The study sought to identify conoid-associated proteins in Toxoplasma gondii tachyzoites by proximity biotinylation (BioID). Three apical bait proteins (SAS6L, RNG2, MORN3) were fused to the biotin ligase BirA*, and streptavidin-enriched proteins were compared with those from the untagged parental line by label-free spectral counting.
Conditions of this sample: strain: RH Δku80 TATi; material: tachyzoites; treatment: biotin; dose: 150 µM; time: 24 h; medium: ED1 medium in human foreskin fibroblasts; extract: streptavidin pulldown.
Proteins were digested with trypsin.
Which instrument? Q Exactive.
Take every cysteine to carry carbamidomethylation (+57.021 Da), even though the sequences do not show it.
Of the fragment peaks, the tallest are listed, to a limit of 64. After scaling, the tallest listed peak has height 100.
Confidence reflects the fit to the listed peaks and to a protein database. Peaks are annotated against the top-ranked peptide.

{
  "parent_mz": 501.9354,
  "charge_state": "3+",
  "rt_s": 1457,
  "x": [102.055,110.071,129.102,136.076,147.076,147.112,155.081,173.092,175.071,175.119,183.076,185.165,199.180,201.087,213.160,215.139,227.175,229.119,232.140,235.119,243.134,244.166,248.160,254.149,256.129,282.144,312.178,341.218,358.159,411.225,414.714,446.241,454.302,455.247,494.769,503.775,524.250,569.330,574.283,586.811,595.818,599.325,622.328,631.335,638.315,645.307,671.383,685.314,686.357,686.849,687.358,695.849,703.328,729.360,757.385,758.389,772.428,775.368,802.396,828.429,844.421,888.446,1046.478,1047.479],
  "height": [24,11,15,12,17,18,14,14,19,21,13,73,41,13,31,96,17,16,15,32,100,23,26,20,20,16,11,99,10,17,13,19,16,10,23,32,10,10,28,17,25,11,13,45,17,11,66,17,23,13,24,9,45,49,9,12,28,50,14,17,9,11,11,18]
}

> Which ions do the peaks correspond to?
y1 = 175.119 | y7 = 671.383 | y8 = 772.428 | y9^2 = 455.247 | y10^2 = 503.775 | y12^2 = 595.818 | y13^2 = 631.335 | b2 = 243.134 | b4 = 411.225 | y9-18^2 = 446.241 | y10-18^2 = 494.769 | y12-18^2 = 586.811 | y13-18^2 = 622.328 | y14-18^2 = 686.849 | a2 = 215.139 | internal APS = 256.129 | internal PSP = 282.144 | imm(E) = 102.055 | imm(H) = 110.071

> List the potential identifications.
LEAPSPHTPAAASVR
Reliability: 0.99
Also possible: -
Apparently also in the isolation window: SSVCDIPPK (2+, m/z 501.75): y1 = 147.112 | b2 = 175.071 | y2 = 244.166 | y3 = 341.218 | y4 = 454.302 | y5 = 569.330 | y6 = 729.360 | y7 = 828.429